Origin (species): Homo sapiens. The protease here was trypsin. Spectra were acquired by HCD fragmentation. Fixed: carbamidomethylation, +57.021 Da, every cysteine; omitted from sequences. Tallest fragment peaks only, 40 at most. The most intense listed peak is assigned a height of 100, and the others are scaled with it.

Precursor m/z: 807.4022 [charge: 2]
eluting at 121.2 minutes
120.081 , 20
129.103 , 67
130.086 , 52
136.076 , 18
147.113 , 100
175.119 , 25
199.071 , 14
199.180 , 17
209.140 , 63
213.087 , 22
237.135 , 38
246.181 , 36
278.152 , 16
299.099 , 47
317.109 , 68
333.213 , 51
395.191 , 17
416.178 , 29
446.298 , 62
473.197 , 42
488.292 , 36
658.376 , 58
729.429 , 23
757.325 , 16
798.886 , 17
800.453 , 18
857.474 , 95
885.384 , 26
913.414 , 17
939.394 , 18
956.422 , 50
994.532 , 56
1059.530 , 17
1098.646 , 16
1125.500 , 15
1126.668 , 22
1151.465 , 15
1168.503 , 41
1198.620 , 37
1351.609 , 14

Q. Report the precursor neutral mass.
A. 1612.790 Da [(m/z − 1.00728) × 2].

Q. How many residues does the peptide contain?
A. 16 residues in total.

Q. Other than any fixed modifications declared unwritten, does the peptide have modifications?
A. Yes, carbamylation on the N-terminus.

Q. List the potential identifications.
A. (+43.01)-GSEVGFHGAAPDISVK
Confidence: 99%

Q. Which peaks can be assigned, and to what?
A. {"120.081": "imm. F", "129.103": "y1-H2O", "130.086": "y1-NH3", "147.113": "y1", "213.087": "internal-PD", "246.181": "y2", "299.099": "b3-H2O", "317.109": "b3", "333.213": "y3", "416.178": "b4", "446.298": "y4", "473.197": "b5", "658.376": "y6", "757.325": "b7", "798.886": "precursor-NH3++", "800.453": "y8", "857.474": "y9", "885.384": "b9", "956.422": "b10", "994.532": "y10", "1168.503": "b12", "1198.620": "y12"}